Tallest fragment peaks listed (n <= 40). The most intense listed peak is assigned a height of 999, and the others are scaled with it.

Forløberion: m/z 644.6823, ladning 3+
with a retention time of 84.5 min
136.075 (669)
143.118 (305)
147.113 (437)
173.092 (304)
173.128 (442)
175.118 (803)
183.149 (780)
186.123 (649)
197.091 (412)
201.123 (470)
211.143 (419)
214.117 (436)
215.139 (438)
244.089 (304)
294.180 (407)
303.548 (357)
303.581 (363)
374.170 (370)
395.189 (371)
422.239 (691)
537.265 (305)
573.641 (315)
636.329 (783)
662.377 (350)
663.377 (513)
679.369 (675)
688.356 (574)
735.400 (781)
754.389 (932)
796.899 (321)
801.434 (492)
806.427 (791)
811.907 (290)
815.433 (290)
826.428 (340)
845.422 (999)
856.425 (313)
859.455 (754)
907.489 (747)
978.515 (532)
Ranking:
  VGKPAPEFQATAVVDGAFK (99%)
Mods: none; Molecular formula: C89H138N22O26; Error: +5.1 ppm; Cleavages seen: 10 of 18; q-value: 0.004; From protein: Peroxiredoxin-2 (PRDX2, Q9BGI3); Residues: 9-27
Assigned peaks:
147.113	y(1)
244.089	internal DGA
294.180	y(2)
374.170	internal PEF
395.189	internal PAPE
422.239	y(4)
537.265	y(5)
636.329	y(6)
679.369	b(7)
735.400	y(7)
806.427	y(8)
815.433	y(16)-H2O 2+
907.489	y(9)
978.515	y(10)

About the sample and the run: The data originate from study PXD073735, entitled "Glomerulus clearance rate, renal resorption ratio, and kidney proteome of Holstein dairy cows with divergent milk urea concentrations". Sample: Bos taurus. Recorded for this sample: strain: German Holstein; material: kidney cortex and medulla; medium: total mixed ration, 15% crude protein. The digest was prepared with trypsin. The experiment used Q Exactive HF as its mass spectrometer.